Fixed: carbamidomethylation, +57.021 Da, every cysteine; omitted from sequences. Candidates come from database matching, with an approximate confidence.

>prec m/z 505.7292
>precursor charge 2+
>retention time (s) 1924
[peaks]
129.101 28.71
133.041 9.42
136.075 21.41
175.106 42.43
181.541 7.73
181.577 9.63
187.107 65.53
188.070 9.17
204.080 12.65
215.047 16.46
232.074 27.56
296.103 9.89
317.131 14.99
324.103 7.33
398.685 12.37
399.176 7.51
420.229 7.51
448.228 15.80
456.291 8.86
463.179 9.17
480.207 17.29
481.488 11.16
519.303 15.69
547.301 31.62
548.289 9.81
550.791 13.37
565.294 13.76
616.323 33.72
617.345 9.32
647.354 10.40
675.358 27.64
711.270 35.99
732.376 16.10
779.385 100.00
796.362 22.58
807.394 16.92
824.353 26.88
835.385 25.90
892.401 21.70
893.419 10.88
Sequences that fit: {"ACYCRIPA": "very strong"}
Formula: C42H67N13O12S2
Calculated monoisotopic mass: 1009.4474 Da
Precursor mass error: -3.5 ppm
Explained intensity: 46%
Protein match: Neutrophil defensin 1 (DEFA1, P59665)
Location: 65-72
Residues whose order the peaks leave open: A1-C2, P7-A8
Identified fragments: 187.107 = y(2); 456.291 = y(4); 616.323 = y(5); 779.385 = y(6); 232.074 = b(2); 711.270 = b(5); 824.353 = b(6); 204.080 = a(2); 796.362 = a(6); 324.103 = CY internal; 133.041 = immonium C(cam); 136.075 = immonium Y

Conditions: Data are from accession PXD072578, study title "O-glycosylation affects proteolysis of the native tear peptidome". The analysed material came from Homo sapiens. Sample details: material: tear fluid; extract: endogenous peptides (10 kDa filtrate). Digestion protocol: none (no protease). Fragmentation by HCD; spectra measured on Orbitrap Eclipse.